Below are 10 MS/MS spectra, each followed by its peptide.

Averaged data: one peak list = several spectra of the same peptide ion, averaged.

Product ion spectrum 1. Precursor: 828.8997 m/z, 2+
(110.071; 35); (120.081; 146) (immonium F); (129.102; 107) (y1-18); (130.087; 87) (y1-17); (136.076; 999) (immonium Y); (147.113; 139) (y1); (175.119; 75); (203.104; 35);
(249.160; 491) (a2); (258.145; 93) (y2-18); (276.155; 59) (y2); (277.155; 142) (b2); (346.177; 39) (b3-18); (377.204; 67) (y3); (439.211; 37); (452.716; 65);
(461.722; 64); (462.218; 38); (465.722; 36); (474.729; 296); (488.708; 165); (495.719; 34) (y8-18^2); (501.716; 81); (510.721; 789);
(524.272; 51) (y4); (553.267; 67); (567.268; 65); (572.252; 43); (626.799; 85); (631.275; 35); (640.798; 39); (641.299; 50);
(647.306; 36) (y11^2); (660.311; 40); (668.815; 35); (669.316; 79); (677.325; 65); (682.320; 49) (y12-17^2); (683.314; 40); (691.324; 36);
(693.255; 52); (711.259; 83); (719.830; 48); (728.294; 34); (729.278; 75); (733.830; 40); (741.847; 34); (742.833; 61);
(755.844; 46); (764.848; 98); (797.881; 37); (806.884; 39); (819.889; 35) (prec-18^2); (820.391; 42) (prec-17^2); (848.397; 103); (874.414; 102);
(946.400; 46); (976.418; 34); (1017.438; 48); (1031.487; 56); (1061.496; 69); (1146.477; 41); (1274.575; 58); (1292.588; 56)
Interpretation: YLSTALFADLFTEK, carrying a potassium ion in place of a proton (+37.956 Da) at an undetermined site, probability 90%

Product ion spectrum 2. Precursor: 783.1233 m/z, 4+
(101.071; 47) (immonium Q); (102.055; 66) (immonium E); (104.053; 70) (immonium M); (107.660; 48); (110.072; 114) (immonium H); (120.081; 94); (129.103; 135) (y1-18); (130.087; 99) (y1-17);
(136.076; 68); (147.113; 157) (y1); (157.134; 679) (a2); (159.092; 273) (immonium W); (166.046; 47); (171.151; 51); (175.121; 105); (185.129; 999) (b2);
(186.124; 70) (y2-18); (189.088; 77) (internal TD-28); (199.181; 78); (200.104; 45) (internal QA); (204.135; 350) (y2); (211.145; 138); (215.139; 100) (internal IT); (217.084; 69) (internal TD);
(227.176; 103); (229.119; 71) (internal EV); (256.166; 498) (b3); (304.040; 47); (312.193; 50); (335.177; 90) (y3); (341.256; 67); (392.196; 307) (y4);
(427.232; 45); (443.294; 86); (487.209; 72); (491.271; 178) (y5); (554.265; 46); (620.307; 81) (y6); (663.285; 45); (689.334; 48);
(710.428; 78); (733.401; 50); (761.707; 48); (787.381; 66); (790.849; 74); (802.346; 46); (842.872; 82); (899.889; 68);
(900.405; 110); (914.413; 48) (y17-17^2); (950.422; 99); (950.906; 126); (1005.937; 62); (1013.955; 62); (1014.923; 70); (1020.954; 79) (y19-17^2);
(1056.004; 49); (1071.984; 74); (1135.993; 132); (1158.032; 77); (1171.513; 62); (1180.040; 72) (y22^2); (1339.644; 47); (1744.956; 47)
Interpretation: LAAITDWTAENVHHAIQATADELEVGMGK and a potassium ion in place of a proton (+37.956 Da), position not fixed by the fragments, probability 90%

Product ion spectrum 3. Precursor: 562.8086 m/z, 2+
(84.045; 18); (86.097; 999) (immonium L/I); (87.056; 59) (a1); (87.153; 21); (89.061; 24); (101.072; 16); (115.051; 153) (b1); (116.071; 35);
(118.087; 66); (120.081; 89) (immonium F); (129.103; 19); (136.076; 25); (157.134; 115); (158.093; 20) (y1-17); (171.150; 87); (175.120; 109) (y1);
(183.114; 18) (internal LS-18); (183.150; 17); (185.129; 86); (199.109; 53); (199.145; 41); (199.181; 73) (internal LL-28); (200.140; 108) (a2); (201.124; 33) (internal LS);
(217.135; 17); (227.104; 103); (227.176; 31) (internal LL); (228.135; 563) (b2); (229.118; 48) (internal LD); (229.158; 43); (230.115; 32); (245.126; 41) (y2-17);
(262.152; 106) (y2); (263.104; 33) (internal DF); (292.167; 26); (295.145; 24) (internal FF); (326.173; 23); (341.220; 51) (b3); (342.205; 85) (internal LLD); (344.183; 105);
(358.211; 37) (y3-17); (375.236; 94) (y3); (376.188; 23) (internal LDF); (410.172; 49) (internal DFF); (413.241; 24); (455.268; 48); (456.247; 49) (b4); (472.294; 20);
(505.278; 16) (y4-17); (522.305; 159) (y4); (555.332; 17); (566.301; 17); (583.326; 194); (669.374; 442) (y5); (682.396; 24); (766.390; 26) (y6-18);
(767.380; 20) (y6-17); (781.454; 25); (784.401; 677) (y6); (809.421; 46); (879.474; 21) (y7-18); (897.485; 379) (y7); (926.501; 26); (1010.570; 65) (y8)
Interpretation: (+43.01)-ALLDFFLSR, probability 99%
Chemical formula: C53H81N13O14
Residues whose order the peaks leave open: none

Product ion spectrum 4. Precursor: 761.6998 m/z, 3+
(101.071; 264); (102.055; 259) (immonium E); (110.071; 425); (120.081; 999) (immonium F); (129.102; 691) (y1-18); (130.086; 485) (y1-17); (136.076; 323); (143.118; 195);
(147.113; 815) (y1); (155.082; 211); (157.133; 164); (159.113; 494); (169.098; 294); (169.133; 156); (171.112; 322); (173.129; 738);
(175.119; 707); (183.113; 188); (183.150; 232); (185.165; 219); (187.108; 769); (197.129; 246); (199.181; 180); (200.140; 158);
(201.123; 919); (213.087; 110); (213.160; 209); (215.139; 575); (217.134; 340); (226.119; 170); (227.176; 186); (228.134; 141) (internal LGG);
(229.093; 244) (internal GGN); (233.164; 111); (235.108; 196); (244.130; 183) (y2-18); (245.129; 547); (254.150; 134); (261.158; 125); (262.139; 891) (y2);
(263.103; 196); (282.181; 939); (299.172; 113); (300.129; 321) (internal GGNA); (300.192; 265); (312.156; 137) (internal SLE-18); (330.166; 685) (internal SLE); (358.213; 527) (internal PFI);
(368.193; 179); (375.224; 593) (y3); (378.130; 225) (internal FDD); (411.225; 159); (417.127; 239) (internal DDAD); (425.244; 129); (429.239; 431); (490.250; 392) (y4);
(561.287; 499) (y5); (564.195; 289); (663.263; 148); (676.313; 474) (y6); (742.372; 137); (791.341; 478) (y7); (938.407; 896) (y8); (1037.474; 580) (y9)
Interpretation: M(+15.99)SLELGGNAPFIVFDDADLDK, probability 90%
Chemical formula: C101H155N23O35S
Residues whose order the peaks leave open: M1-I12

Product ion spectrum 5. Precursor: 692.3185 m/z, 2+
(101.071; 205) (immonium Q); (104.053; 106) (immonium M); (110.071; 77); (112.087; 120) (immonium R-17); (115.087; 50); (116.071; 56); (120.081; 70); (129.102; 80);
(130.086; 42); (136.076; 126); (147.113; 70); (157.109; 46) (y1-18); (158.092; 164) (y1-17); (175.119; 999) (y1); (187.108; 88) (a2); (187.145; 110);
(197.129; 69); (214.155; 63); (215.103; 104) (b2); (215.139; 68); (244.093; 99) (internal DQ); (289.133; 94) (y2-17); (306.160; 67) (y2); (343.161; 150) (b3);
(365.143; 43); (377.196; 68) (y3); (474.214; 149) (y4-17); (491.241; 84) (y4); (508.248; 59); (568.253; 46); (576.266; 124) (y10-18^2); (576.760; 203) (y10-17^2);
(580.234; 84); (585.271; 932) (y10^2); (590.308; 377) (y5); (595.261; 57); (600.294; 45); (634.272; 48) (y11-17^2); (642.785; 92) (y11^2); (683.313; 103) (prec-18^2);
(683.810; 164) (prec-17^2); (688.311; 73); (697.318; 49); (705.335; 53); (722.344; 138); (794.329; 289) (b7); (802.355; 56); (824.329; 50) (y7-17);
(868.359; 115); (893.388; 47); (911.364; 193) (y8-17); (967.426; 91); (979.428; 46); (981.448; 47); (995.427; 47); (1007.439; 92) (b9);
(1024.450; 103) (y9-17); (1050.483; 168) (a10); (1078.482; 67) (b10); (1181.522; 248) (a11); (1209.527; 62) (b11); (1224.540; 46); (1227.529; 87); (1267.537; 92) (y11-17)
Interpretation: VDQLSNDVNAMR + a sodium ion in place of a proton (+21.982 Da) (site open), probability 99%

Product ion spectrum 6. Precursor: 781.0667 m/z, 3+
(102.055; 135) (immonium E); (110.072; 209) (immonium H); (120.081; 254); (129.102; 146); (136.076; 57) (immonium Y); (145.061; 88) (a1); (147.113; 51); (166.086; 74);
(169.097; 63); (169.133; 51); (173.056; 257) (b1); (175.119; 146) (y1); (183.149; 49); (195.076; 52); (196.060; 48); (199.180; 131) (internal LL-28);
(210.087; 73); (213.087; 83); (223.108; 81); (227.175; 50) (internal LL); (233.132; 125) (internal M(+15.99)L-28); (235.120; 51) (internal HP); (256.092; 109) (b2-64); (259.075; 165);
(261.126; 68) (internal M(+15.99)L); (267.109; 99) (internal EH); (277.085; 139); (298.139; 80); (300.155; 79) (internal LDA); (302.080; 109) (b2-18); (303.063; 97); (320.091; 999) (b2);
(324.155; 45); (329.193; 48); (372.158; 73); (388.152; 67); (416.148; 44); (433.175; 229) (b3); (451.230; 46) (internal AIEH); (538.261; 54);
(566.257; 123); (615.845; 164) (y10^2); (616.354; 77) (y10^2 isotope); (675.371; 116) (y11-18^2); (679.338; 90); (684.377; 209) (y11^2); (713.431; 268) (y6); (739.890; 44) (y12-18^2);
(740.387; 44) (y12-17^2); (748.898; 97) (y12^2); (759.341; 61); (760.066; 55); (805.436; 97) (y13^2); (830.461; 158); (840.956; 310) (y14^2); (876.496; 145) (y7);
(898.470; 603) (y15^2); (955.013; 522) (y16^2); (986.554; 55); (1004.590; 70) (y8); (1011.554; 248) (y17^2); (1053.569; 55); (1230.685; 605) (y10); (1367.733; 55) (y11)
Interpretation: (+43.01)-EM(+15.99)LLDAIEHPEKYPNLTIR, probability 99%
Chemical formula: C103H165N27O33S
Residues whose order the peaks leave open: P10-E11, P14-I18

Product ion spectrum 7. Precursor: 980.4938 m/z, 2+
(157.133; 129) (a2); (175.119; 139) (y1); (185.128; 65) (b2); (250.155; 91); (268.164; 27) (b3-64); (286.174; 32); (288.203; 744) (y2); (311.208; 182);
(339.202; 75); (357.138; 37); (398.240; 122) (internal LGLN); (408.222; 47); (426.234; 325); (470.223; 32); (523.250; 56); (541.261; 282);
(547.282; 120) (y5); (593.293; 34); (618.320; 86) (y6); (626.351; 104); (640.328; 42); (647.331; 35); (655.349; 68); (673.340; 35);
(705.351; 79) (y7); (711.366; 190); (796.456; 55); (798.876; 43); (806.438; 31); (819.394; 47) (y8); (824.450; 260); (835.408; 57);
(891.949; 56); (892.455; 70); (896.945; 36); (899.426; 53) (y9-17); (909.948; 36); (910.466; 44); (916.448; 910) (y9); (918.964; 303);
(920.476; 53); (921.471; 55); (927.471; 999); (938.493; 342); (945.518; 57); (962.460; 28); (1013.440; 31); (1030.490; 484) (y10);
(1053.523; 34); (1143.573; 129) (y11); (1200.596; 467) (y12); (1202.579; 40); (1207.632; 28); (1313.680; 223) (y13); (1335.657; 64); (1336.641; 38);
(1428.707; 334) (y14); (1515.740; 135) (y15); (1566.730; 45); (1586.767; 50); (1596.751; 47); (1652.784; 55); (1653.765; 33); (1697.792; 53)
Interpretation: AIM(+15.99)A(+42.05)SDLGLNPNSAGSDIR, probability 99%
Chemical formula: C81H138N24O30S
Residues whose order the peaks leave open: A1-I2, M3-A4, G15-D17

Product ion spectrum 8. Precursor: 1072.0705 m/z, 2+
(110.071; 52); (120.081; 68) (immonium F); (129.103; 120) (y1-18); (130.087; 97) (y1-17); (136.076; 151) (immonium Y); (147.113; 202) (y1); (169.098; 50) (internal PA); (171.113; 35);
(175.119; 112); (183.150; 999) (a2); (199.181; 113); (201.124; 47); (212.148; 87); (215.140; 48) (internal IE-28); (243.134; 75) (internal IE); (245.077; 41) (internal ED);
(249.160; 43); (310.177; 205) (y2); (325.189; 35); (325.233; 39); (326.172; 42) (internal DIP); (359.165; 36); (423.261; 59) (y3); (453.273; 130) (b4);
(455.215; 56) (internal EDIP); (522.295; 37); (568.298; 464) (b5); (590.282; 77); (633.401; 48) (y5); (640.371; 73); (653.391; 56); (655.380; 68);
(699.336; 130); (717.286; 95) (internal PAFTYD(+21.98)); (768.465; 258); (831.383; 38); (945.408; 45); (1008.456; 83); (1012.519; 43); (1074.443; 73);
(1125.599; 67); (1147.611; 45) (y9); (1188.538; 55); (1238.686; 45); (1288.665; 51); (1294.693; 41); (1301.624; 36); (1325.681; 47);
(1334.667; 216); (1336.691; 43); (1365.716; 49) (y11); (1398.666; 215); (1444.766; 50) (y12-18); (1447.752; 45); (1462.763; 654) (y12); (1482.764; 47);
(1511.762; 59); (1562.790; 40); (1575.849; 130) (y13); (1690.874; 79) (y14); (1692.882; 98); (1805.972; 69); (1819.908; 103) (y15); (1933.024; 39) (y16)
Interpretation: PLIEDIPAFTYDLPLLYK, carrying a sodium ion in place of a proton (+21.982 Da) at an undetermined site, probability 99%

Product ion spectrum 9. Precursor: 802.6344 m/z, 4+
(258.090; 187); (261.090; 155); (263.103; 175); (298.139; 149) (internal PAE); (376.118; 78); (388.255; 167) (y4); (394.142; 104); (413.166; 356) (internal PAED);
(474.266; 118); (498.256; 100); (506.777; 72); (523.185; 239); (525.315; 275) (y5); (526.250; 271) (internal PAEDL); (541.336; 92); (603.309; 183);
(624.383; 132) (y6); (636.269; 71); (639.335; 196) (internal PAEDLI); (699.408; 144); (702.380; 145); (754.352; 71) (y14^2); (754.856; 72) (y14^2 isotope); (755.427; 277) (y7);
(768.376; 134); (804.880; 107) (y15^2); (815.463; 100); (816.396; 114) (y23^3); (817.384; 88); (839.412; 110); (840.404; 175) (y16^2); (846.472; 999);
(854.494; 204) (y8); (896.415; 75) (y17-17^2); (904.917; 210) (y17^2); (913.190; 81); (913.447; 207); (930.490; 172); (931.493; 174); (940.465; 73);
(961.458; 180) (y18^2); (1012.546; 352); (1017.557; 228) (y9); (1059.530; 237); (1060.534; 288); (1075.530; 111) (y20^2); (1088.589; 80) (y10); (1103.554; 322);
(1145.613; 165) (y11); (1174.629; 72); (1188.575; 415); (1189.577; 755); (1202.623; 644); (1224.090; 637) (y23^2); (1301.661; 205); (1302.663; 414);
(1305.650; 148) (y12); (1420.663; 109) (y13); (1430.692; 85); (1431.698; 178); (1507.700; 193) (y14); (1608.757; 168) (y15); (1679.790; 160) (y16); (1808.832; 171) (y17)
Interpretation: VTGFPC(+57.02)VPAEDLIEATSDC(+57.02)GAYVMVHGALK, probability 99%
Chemical formula: C140H219N35O45S3
Residues whose order the peaks leave open: V1-V7, P8-E10, D11-L12, G27-K30

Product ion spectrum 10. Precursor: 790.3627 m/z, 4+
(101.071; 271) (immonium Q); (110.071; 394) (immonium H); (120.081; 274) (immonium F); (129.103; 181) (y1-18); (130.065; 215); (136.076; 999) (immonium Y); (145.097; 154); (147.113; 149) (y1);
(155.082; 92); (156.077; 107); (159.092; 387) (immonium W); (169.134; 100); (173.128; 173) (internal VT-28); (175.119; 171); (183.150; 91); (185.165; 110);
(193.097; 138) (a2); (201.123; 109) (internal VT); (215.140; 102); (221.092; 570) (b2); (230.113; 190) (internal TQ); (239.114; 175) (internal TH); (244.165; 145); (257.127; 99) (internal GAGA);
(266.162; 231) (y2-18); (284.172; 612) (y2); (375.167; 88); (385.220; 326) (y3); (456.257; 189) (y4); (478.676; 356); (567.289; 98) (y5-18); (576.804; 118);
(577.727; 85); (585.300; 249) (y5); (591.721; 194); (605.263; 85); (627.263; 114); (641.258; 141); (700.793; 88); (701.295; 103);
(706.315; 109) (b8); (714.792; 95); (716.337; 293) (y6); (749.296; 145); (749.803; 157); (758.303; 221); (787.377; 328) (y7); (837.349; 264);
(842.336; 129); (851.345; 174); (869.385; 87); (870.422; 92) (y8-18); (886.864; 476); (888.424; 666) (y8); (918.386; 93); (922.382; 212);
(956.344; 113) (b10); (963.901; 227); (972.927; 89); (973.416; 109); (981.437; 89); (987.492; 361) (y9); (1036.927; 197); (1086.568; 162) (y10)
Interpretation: YGAGAATNPDPEVFSWAATQVVTAMEATHK + a potassium ion in place of a proton (+37.956 Da) (site open), probability 90%

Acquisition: The material is from Escherichia coli. Fragmentation | HCD.